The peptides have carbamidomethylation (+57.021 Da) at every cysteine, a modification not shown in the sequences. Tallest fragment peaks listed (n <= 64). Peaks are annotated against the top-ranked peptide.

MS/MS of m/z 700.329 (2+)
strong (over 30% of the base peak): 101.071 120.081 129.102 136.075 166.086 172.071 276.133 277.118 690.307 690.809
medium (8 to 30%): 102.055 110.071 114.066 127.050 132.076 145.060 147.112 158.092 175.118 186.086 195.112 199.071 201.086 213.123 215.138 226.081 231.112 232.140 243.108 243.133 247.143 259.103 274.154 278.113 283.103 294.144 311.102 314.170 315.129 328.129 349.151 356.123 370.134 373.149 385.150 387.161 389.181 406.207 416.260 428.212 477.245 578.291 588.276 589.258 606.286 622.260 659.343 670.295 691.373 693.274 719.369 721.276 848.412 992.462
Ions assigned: 166.086 y(1) | 294.144 y(2) | 406.207 b(3) | 477.245 b(4) | 606.286 b(5) | 719.369 b(6) | 848.412 b(7) | 992.462 b(9) | 276.133 y(2)-H2O | 277.118 y(2)-NH3 | 274.154 b(2)-H2O | 389.181 b(3)-NH3 | 588.276 b(5)-H2O | 589.258 b(5)-NH3 | 578.291 a(5) | 691.373 a(6) | 259.103 internal SGN | 314.170 internal AEL | 315.129 internal NAE | 349.151 internal YNA | 387.161 internal SGNQ | 428.212 internal NAEL | 101.071 imm Q | 102.055 imm E | 120.081 imm F | 136.075 imm Y
Ranked matches: {"KYNAELESGNQF": "near certain"}
Mods: none
Intensity explained: 46%
Cleavages seen: 8 of 11
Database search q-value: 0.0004
Precursor neutral mass: 1398.643 Da
Order not fixed by the main ion series: K1-N3, S8-G9

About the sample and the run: Sample organism: Rattus norvegicus. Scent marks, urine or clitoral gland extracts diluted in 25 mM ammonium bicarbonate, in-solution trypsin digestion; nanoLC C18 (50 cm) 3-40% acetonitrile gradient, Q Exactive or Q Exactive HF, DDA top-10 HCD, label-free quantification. Conditions of this sample: method: nanoLC-MS/MS, data-dependent acquisition, label-free. For digestion, trypsin was used.